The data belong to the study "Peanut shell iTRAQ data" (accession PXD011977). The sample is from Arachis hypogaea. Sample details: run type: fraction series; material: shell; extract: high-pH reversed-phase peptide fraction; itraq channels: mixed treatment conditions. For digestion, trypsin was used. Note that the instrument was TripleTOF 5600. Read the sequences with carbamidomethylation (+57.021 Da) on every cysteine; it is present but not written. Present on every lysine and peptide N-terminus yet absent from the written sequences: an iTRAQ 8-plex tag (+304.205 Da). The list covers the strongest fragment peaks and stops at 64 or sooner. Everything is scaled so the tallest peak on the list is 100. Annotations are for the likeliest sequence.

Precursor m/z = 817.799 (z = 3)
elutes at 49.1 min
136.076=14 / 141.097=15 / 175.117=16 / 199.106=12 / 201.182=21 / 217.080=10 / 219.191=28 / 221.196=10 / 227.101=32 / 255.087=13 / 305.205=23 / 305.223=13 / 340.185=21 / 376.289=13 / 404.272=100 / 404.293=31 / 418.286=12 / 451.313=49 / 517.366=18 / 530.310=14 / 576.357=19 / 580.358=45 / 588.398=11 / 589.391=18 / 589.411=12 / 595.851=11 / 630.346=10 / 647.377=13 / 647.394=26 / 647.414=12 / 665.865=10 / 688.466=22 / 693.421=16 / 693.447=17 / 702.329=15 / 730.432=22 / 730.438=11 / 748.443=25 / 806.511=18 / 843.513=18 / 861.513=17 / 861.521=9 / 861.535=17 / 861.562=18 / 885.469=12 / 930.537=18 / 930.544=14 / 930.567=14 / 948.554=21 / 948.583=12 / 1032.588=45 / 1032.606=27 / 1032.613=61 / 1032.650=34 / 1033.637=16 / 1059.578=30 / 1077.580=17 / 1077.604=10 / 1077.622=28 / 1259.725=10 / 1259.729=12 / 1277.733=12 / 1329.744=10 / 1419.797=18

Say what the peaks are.
451.31 → y1
580.36 → y2
693.45 → y3
806.51 → y4
1032.61 → y6
404.27 → b1
576.36 → b3
647.39 → b4
748.44 → b5
861.54 → b6
948.55 → b7
1077.60 → b8
1277.73 → b10
1419.80 → b12
730.44 → b5-H2O
843.51 → b6-H2O
930.57 → b7-H2O
1059.58 → b8-H2O
1259.73 → b10-H2O
376.29 → a1
340.19 → internal-PEL

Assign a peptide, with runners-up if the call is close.
VTAATLSELSAAPELLEK (almost certain, 99%)

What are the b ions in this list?
b1, b3, b4, b5, b6, b7, b8, b10 and b12.